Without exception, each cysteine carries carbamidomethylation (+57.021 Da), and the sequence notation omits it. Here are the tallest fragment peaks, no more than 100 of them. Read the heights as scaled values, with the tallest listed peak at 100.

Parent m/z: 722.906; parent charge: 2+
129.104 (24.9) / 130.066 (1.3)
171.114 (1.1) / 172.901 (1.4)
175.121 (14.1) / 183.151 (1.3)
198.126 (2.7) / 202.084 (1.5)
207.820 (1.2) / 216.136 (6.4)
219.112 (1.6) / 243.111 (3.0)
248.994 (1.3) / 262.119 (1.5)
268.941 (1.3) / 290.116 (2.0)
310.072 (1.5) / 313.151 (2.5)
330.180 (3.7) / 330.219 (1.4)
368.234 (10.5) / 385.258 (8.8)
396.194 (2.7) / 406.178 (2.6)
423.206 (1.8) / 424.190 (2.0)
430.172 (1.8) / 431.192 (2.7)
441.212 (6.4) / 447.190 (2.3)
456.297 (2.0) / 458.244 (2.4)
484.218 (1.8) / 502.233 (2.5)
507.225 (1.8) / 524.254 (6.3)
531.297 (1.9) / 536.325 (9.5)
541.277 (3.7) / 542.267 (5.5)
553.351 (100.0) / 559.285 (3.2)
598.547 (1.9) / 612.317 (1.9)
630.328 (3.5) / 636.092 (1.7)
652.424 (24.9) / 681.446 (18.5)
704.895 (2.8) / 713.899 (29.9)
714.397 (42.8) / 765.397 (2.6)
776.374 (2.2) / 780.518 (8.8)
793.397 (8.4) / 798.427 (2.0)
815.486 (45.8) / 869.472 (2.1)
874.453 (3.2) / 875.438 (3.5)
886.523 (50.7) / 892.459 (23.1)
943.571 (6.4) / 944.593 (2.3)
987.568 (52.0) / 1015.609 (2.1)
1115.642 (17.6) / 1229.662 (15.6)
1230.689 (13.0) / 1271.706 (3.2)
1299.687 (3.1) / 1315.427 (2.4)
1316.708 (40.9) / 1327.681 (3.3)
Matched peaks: 175.121 -> y1 +R, 385.258 -> y3 +PL, 456.297 -> y4 +A, 553.351 -> y5 +P, 652.424 -> y6 +V, 815.486 -> y7 +Y, 886.523 -> y8 +A, 987.568 -> y9 +T, 1115.642 -> y10 +Q, 1229.662 -> y11 +N, 1316.708 -> y12 +S, 216.136 -> b2 +KS, 330.180 -> b3 +N, 458.244 -> b4 +Q, 559.285 -> b5 +T, 630.328 -> b6 +A, 793.397 -> b7 +Y, 892.459 -> b8 +V, 368.234 -> y3-17, 536.325 -> y5-17, 1299.687 -> y12-17, 198.126 -> b2-18, 313.151 -> b3-17, 441.212 -> b4-17, 541.277 -> b5-18, 542.267 -> b5-17, 612.317 -> b6-18, 776.374 -> b7-17, 874.453 -> b8-18, 875.438 -> b8-17, 531.297 -> a5, 765.397 -> a7, 713.899 -> p-18^2+, 714.397 -> p-17^2+, 202.084 -> SN internal, 243.111 -> NQ internal, 431.192 -> SNQT internal
Leading candidate: KSNQTAYVPAPLR
Reliability: 0.99
Molecular formula: C64H105N19O19 | Calculated monoisotopic mass: 1443.7834 Da | Explained intensity: 80% | From protein: LIM and calponin homology domains-containing protein 1 (LIMCH1, Q9UPQ0) | Residues: 273-285 | Protein's organism: Homo sapiens | Observed mass: 1443.797 Da | Residues whose order the peaks leave open: P11-L12

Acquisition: Taxon: Homo sapiens. Fragmentation = HCD.